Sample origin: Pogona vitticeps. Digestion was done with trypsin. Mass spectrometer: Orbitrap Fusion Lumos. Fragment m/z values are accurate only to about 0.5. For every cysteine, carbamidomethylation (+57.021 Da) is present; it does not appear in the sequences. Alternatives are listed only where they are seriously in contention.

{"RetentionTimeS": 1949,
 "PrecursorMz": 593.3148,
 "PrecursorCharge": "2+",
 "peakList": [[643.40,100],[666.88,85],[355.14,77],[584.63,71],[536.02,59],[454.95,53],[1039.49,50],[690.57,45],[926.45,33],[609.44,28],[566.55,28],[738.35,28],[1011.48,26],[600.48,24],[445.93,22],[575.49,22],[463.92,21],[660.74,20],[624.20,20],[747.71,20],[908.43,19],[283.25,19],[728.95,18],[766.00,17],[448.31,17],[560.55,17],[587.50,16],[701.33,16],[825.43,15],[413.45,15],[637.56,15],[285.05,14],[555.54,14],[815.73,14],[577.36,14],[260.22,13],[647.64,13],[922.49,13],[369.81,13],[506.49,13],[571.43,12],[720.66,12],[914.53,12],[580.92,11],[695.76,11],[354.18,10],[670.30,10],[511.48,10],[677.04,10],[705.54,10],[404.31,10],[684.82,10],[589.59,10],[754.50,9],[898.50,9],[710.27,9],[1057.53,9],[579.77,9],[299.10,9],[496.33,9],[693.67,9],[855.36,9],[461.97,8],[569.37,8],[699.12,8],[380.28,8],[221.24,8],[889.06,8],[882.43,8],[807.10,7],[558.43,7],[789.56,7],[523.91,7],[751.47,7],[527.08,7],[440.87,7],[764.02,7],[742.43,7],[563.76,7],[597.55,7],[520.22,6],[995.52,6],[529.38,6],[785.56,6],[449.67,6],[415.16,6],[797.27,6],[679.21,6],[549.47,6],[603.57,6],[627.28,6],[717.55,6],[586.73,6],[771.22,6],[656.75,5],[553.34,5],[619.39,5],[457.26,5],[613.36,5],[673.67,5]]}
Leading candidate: DRSHIESTLK
Confidence: 99%
Monoisotopic mass: 1184.6149 Da
Precursor error: +0.1 ppm
Share of listed intensity explained: 26%
Source protein: Sarcalumenin isoform X1 (SRL, A0ABM5F115)
Precursor neutral mass: 1184.615 Da
Order taken from the database: S3-H4
Ions assigned: y2 260.22 | y4 448.31 | b4 496.33 | y9^2+ 536.02 | y5 577.36 | p-H2O^2+ 584.63 | b5 609.44 | y6 690.57 | b6 738.35 | b7 825.43 | a8 898.50 | b8-H2O 908.43 | y8 914.53 | b8 926.45 | b9 1039.49